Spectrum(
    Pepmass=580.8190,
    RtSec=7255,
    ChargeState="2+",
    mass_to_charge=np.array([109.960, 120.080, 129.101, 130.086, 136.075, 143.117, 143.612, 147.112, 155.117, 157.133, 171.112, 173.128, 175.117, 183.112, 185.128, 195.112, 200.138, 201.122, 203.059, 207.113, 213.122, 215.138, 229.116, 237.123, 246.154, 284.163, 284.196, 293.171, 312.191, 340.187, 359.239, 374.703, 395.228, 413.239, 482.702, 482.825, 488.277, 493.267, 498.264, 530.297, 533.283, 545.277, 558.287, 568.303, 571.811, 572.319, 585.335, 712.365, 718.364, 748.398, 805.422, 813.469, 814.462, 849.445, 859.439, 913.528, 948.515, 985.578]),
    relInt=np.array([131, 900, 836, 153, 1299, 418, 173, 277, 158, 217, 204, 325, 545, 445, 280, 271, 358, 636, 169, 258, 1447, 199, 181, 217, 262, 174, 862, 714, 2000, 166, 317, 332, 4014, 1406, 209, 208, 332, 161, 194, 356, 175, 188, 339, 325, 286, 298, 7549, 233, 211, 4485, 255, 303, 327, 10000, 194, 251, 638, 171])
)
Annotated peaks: 175.12 -> y1 +R | 246.15 -> y2 +A | 359.24 -> y3 +I | 488.28 -> y4 +E | 585.34 -> y5 +P | 293.17 -> y5^2 | 748.40 -> y6 +Y | 374.70 -> y6^2 | 849.45 -> y7 +T | 948.52 -> y8 +V | 213.12 -> b2 +[Formyl]-LA | 312.19 -> b3 +V | 413.24 -> b4 +T | 568.30 -> y5-NH3 | 284.16 -> y5-H2O^2 | 195.11 -> b2-H2O | 395.23 -> b4-H2O | 558.29 -> b5-H2O | 185.13 -> a2 | 284.20 -> a3 | 571.81 -> precursor-H2O^2 | 143.12 -> internal AV-CO | 171.11 -> internal AV | 173.13 -> internal VT-CO | 183.11 -> internal VT-H2O | 201.12 -> internal VT | 340.19 -> internal PEI | 136.08 -> immonium Y
Assignment: [Formyl]-LAVTYPEIAR
How sure: fairly confident, 90%
Other candidates: none found
PTMs: formylation on the N-terminus
Calculated mass: 1159.6237 Da
Intensity explained: 83%
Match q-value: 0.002
Neutral mass: 1159.623 Da
Order taken from the database: L1-A2

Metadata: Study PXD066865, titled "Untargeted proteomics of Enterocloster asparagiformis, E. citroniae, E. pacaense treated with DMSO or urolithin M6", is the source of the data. Sample details: material: cell lysate; treatment: vehicle (DMSO); time: 4 h. For digestion, trypsin was used. These spectra were measured on Orbitrap Fusion.